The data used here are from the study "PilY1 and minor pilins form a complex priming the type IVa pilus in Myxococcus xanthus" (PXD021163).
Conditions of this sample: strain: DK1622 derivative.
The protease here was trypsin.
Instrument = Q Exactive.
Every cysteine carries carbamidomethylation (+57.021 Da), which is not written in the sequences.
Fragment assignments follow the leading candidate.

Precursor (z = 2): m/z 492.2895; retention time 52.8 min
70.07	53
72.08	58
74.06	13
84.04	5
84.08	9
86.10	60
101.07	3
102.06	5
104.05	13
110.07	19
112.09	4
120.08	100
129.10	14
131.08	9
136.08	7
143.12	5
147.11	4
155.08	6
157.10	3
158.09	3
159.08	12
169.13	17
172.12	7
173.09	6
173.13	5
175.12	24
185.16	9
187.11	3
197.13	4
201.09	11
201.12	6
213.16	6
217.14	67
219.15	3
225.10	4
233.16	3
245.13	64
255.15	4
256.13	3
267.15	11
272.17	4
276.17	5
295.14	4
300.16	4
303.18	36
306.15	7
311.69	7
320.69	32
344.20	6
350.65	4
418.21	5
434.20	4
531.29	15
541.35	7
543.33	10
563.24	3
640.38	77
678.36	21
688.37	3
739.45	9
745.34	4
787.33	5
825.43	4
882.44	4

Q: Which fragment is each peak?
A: 70.07 = immonium P | 72.08 = immonium V | 74.06 = immonium T | 86.10 = immonium L/I | 104.05 = immonium M | 112.09 = immonium R-NH3 | 155.08 = internal-PG | 158.09 = y1-NH3+ | 169.13 = internal-VP-CO | 175.12 = y1+ | 185.16 = internal-LV-CO | 197.13 = internal-VP | 213.16 = internal-LV | 217.14 = a2+ | 245.13 = b2+ | 255.15 = y2-NH3+ | 256.13 = internal-PGT | 272.17 = y2+ | 311.69 = y6-H2O++ | 320.69 = y6++ | 344.20 = b3+ | 543.33 = y5+ | 640.38 = y6+ | 739.45 = y7+

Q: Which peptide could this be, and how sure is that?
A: MLVPGTLPR
Match probability: 0.99
Probably co-isolated: TGFFLDQR, charge 2, m/z 492.25; its peaks: 159.08 = b2+ | 303.18 = y2+ | 306.15 = b3+ | 418.21 = y3+ | 531.29 = y4+ | 678.36 = y5+ | 882.44 = y7+